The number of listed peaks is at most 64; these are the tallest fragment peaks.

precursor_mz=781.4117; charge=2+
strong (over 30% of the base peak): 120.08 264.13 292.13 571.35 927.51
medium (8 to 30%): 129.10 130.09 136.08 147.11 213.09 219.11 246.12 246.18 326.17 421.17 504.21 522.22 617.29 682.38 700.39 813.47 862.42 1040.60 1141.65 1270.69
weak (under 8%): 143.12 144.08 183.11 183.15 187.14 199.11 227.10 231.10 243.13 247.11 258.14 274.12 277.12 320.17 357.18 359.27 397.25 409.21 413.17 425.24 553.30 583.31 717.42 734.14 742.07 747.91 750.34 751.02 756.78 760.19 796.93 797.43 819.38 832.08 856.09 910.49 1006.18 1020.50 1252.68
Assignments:
- immonium F, 120.08
- y1-H2O, 129.10
- y1-NH3, 130.09
- y1, 147.11
- internal EP-CO, 199.11
- internal PD, 213.09
- internal EP, 227.10
- internal ET, 231.10
- internal IE, 243.13
- y2, 246.18
- a2, 264.13
- b2-H2O, 274.12
- internal FE, 277.12
- b2, 292.13
- internal PDI, 326.17
- internal NIE, 357.18
- y3, 359.27
- b3, 421.17
- b4-H2O, 504.21
- b4, 522.22
- y5, 571.35
- b5-H2O, 617.29
- y6-H2O, 682.38
- y6, 700.39
- y7, 813.47
- b7, 862.42
- y8-NH3, 910.49
- y8, 927.51
- y9, 1040.60
- y10, 1141.65
- y11-H2O, 1252.68
- y11, 1270.69
Best hit: [Carbamidomethyl]-SFETLNIEPDIVK (70%); none of these (30%)

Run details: The digesting enzyme was trypsin. How were the spectra acquired? On Orbitrap Exploris 480, using HCD.